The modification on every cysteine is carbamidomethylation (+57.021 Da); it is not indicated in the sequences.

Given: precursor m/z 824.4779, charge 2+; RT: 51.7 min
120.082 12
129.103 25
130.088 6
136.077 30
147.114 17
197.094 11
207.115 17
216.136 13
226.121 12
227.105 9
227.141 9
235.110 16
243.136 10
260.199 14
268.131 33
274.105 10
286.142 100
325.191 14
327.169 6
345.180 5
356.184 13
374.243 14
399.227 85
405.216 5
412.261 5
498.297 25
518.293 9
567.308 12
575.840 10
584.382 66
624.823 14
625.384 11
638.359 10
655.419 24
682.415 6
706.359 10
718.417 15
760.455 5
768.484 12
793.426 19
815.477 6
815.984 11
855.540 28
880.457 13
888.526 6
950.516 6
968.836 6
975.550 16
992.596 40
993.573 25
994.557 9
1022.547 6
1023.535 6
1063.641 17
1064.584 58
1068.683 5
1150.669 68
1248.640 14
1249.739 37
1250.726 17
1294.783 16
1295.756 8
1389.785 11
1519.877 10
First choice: [Acetyl]-ATALVSAHSLAPLNLK
Est. probability: 0.99
Modified residues: acetylation on the N-terminus; Calculated monoisotopic mass: 1646.9356 Da; Precursor error: +3.5 ppm; Bonds covered: 12 of 15; Taxon: Homo sapiens; Observed mass: 1646.941 Da
Fragment annotation: {"129.103": "y(1)-H2O", "130.088": "y(1)-NH3", "147.114": "y(1)", "197.094": "b(2)-H2O", "260.199": "y(2)", "268.131": "b(3)-H2O", "286.142": "b(3)", "325.191": "int. PLN", "374.243": "y(3)", "399.227": "b(4)", "498.297": "b(5)", "575.840": "y(11)++", "584.382": "y(5)", "638.359": "b(7)-H2O", "655.419": "y(6)", "793.426": "b(8)", "815.477": "prec-H2O++", "815.984": "prec-H2O++ isotope", "855.540": "y(8)", "880.457": "b(9)", "992.596": "y(9)", "1063.641": "y(10)", "1064.584": "b(11)", "1150.669": "y(11)", "1249.739": "y(12)"}

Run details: The sample was prepared from Homo sapiens. Peptides were generated by digestion with trypsin. The spectra were recorded with HCD fragmentation.